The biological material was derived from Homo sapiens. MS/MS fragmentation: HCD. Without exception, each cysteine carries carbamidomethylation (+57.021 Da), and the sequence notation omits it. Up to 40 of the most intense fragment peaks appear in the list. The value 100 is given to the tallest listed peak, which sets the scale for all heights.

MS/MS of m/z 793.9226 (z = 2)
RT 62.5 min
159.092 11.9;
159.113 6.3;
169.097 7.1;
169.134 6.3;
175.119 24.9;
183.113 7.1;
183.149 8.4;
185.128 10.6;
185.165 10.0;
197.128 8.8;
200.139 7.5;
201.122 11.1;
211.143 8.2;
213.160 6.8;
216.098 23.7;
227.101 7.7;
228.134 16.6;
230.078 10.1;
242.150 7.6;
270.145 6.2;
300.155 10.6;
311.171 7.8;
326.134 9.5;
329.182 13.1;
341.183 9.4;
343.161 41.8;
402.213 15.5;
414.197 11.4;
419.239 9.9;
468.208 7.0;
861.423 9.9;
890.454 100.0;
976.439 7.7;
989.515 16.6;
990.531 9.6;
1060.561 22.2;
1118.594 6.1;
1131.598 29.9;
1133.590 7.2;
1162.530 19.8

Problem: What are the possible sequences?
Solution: LNDIAAVPATAMPFR, secure

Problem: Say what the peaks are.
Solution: int. PA = 169.097, int. VP-28 = 169.134, y1 = 175.119, int. IA = 185.128, int. VP = 197.128, a2 = 200.139, b2 = 228.134, int. ND = 230.078, int. AAV = 242.150, int. PAT = 270.145, int. DIA = 300.155, b3-17 = 326.134, int. PATA = 341.183, b3 = 343.161, y3-17 = 402.213, int. NDIA = 414.197, y3 = 419.239, y8 = 890.454, y9 = 989.515, y10 = 1060.561, y11 = 1131.598

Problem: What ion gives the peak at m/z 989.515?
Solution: The signal at m/z 989.515 is annotated y9: the last 9 residues (VPATAMPFR), charge 1+.

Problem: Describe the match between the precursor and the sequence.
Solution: Error +1.3 ppm vs. calculated m/z 793.9216.